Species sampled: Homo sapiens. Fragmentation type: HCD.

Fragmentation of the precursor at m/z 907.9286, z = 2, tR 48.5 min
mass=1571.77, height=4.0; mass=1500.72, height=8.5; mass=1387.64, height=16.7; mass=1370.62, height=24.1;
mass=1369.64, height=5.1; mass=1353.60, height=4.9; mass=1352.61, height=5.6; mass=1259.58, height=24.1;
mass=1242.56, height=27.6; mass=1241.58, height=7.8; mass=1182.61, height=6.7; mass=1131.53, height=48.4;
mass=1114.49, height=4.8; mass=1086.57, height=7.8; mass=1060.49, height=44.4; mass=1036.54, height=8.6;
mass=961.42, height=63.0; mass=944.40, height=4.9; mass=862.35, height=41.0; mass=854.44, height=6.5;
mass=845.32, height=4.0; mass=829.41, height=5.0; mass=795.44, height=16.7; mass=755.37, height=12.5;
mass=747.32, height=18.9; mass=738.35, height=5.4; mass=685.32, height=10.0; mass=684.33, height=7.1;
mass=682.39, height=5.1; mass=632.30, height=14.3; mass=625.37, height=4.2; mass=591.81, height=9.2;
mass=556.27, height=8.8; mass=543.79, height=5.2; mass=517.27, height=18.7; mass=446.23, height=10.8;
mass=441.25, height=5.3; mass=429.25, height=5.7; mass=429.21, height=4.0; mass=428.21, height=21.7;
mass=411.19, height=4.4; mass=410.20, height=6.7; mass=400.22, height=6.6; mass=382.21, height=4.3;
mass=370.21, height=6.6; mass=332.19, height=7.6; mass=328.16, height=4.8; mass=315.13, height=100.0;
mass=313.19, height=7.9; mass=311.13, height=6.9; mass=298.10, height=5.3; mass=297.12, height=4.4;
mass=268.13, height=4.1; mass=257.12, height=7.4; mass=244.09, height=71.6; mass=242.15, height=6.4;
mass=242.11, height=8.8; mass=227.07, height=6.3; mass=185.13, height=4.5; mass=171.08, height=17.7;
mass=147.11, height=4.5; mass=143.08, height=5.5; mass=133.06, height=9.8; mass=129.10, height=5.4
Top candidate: DQALQQAVVDDDANNAK (confident)
Mods: none; Chemical formula: C73H119N23O31; Mass error: -0.9 ppm; Matched intensity: 83%; Protein match: CD81 antigen (CD81, P60033); Position in protein: 128-144; Taxon: Homo sapiens; Stretches of unproven order: D1-Q2, N15-A16
Peaks accounted for: {"b3": 315.13, "b2": 244.09, "y9": 961.42, "y11": 1131.53, "y10": 1060.49, "y8": 862.35, "y12-NH3": 1242.56, "y13-NH3": 1370.62, "y12": 1259.58, "b4": 428.21, "y7": 747.32, "y5": 517.27, "y13": 1387.64, "y6": 632.30, "b7": 755.37, "y4": 446.23, "y13-H2O²⁺": 685.32, "b5": 556.27, "y14": 1500.72, "internal QAL": 313.19, "y12-H2O": 1241.58, "y3": 332.19, "internal QQ": 257.12, "b6": 684.33, "b4-H2O": 410.20, "internal LQQ": 370.21, "a4": 400.22, "b8": 854.44, "internal LQ": 242.15, "b2-NH3": 227.07, "y1-H2O": 129.10, "b7-NH3": 738.35, "internal QALQ": 441.25, "b3-NH3": 298.10, "y9-NH3": 944.40, "y11-NH3": 1114.49, "internal QQA": 328.16, "internal AL": 185.13, "y1": 147.11, "b4-NH3": 411.19, "b3-H2O": 297.12, "y15": 1571.77, "y8-NH3": 845.32, "y4-NH3": 429.21}